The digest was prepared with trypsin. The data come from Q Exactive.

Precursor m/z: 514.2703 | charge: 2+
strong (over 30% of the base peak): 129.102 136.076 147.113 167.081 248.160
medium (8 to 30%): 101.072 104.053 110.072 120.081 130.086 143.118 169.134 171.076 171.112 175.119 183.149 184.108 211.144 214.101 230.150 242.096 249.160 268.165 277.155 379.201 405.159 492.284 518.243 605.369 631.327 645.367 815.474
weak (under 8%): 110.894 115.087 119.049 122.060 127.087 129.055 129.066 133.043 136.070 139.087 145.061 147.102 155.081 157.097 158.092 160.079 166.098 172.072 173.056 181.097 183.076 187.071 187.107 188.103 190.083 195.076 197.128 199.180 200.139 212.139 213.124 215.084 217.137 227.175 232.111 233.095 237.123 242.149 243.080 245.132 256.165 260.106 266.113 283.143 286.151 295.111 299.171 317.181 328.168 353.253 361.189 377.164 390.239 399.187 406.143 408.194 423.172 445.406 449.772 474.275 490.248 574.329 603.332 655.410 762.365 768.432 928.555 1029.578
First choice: QMYLLMTK
Probability correct: 0.99
Runners-up: nothing close
PTMs: none | Molecular formula: C46H78N10O12S2 | Calculated monoisotopic mass: 1026.5242 Da | Error: +1.8 ppm | Intensity explained: 54% | Cleavages seen: 6 of 7 | Residues the ladder does not order: Q1-M2
Marked peaks:
147.113 y1
248.160 y2
379.201 y3
492.284 y4
605.369 y5
768.432 y6
260.106 b2
423.172 b3
129.102 y1-H2O
130.086 y1-NH3
230.150 y2-H2O
361.189 y3-H2O
474.275 y4-H2O
242.096 b2-H2O
243.080 b2-NH3
405.159 b3-H2O
406.143 b3-NH3
518.243 b4-H2O
631.327 b5-H2O
762.365 b6-H2O
101.072 a1
232.111 a2
199.180 LL-CO internal
215.084 MT-H2O internal
217.137 LM-CO internal
227.175 LL internal
233.095 MT internal
245.132 LM internal
249.160 YL-CO internal
277.155 YL internal
295.111 MY internal
390.239 YLL internal
408.194 MYL internal
104.053 immonium M
136.076 immonium Y